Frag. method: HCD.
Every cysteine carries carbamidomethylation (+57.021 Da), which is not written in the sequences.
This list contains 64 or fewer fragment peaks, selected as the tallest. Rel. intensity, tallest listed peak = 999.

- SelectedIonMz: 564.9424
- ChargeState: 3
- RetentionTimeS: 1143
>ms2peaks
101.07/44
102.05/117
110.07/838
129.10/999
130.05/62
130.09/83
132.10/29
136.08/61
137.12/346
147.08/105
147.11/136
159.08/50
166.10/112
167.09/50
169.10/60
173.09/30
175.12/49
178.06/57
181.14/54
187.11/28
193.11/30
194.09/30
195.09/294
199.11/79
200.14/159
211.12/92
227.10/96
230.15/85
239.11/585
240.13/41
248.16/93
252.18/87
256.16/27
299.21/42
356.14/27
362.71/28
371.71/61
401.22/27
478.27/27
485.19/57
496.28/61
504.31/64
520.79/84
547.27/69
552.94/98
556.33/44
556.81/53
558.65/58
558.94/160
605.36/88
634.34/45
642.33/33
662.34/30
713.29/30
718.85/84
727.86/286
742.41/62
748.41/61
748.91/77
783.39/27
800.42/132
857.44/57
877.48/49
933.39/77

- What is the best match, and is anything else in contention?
  HTPEEEIDHTGAKTK
Probability correct: 99%

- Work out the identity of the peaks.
  y1: 147.11
y2: 248.16
y5: 504.31
y6: 605.36
y7: 742.41
y7^2: 371.71
y8: 857.44
y13^2: 727.86
b2: 239.11
y1-H2O: 129.10
y1-NH3: 130.09
y2-H2O: 230.15
y7-H2O^2: 362.71
y13-H2O^2: 718.85
b8-H2O: 933.39
a2: 211.12
precursor-H2O^3: 558.94
int TG: 159.08
int TP: 199.11
int AK: 200.14
int PE: 227.10
int PEE: 356.14
int PEEE: 485.19
int PEEEID: 713.29
immonium E: 102.05
immonium H: 110.07

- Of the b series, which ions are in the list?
  b2.

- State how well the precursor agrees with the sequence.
  Calculation gives m/z 564.9444, hence an error of -3.6 ppm.